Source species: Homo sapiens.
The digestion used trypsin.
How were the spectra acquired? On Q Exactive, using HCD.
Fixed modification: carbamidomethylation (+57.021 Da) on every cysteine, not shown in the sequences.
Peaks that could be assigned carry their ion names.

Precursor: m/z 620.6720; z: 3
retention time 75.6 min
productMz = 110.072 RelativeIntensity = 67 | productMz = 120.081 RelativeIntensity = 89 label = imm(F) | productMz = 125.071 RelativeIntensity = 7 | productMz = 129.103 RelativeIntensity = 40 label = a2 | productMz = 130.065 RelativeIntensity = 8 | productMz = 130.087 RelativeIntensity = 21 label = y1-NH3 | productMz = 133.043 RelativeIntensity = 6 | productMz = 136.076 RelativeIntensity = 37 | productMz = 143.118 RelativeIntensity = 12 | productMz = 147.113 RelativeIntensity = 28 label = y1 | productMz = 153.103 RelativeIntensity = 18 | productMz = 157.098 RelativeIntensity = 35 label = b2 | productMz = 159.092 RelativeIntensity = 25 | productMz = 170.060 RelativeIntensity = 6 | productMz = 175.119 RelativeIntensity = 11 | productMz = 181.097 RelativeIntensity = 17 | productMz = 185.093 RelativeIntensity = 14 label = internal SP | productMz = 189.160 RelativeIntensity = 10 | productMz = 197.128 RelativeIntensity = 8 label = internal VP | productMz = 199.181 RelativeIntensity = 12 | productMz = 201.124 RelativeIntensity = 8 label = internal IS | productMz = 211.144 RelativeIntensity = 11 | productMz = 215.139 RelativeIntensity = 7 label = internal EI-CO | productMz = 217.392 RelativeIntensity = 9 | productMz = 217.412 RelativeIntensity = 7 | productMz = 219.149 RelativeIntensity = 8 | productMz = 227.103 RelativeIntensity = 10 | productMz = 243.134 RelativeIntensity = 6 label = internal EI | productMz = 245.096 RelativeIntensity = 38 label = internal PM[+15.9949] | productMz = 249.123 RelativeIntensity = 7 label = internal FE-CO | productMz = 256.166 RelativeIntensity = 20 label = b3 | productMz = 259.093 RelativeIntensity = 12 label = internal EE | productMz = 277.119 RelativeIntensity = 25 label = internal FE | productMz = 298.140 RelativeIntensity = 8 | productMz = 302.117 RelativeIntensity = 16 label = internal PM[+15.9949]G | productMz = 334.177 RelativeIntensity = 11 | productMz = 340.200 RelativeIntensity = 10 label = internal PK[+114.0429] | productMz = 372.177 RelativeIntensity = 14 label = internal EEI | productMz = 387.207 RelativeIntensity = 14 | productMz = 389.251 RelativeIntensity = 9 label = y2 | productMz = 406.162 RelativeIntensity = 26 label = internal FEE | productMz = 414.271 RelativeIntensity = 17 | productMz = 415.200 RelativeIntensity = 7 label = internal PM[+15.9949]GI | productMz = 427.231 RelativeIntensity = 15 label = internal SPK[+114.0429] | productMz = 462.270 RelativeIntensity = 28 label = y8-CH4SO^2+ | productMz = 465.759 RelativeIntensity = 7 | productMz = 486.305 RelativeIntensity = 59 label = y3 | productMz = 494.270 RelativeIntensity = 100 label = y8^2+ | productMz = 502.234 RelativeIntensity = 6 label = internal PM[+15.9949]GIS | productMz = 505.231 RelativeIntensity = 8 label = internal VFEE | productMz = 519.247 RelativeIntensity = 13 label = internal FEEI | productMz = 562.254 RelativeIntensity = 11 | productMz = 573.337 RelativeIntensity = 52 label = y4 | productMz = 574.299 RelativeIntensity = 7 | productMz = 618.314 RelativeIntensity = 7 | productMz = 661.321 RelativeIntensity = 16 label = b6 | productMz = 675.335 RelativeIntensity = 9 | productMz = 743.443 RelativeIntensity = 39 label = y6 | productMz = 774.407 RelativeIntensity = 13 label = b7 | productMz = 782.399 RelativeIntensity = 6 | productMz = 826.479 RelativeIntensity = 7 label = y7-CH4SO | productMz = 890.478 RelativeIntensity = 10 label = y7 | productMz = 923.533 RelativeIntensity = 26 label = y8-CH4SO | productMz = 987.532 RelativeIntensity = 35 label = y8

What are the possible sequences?
VGVFEEIVPM[+15.9949]GISPK[+114.0429]K
Confidence in the match: confident